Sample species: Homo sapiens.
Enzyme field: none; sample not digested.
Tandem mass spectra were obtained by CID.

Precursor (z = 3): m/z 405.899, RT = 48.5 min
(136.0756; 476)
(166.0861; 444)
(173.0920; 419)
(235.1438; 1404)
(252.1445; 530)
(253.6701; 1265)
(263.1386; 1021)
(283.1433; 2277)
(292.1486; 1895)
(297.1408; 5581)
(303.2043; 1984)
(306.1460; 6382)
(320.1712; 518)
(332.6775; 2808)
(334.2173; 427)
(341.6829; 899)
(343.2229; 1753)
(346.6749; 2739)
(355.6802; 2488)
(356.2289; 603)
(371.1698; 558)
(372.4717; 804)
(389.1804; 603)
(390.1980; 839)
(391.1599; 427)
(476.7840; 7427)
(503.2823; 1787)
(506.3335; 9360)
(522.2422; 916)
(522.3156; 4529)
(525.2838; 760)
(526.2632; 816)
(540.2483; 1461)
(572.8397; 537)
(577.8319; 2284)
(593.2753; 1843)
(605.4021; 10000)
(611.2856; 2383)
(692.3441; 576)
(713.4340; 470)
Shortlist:
1) KYM(ox)TAVVKLF (highly likely, 90%)
PTMs: oxidation on M3 | Chemical formula: C58H94N12O14S | Theoretical neutral mass: 1214.6733 Da | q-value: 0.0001 | From protein: Cytochrome b-245 light chain (CYBA, P13498) | Protein positions: 71-80 | Precursor neutral mass: 1214.675 Da | Residues whose order the peaks leave open: K1-T4, V7-L9
Fragment ions: 136.0756 = immonium Y, 166.0861 = y1, 173.0920 = internal-TA, 253.6701 = y4++, 297.1408 = b5-H2O++, 303.2043 = y5++, 306.1460 = b5++, 346.6749 = b6-H2O++, 355.6802 = b6++, 506.3335 = y4, 522.2422 = b4-H2O, 540.2483 = b4, 593.2753 = b5-H2O, 605.4021 = y5, 611.2856 = b5, 692.3441 = b6-H2O